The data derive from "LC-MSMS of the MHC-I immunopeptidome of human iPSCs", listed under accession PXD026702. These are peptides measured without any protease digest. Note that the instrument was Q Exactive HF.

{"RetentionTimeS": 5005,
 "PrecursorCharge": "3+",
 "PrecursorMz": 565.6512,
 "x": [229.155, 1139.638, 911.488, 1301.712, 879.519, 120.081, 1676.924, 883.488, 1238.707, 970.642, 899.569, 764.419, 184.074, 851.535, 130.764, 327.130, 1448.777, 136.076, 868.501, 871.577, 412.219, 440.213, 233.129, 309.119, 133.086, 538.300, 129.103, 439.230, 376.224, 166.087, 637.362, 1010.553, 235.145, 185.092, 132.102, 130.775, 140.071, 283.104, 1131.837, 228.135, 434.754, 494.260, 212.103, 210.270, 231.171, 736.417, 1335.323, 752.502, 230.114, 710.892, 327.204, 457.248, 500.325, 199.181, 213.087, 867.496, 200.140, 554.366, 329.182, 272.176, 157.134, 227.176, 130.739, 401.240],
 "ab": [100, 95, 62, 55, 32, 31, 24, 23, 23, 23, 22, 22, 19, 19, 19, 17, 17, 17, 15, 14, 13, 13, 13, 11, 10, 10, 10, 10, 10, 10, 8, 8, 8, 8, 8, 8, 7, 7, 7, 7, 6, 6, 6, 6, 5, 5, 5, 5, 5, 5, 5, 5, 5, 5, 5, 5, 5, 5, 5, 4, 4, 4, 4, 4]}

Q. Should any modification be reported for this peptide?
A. Nope.

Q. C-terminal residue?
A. Leucine or isoleucine (L/I).

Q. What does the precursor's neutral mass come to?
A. 1693.932 Da [(m/z − 1.00728) × 3].

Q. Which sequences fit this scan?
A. QTNLVPYPRIHFPL
Conf.: 99%
Other candidates: -

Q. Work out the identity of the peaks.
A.
F immonium 120.08
y1 132.10
Y immonium 136.08
int. NL-CO 200.14
b2-H2O 212.10
b2-NH3 213.09
int. NL 228.14
y2 229.16
b2 230.11
b3-NH3 327.13
int. NLV 327.20
int. TNL 329.18
y3 376.22
b4-H2O 439.23
b4-NH3 440.21
int. VPYP 457.25
b5-H2O 538.30
int. PYPRIH 764.42
y7 879.52
y9 1139.64
y10 1238.71
b11-H2O 1301.71
b12-H2O 1448.78

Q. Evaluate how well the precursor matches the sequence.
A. The error is +0.8 ppm, given a calculated m/z of 565.6507.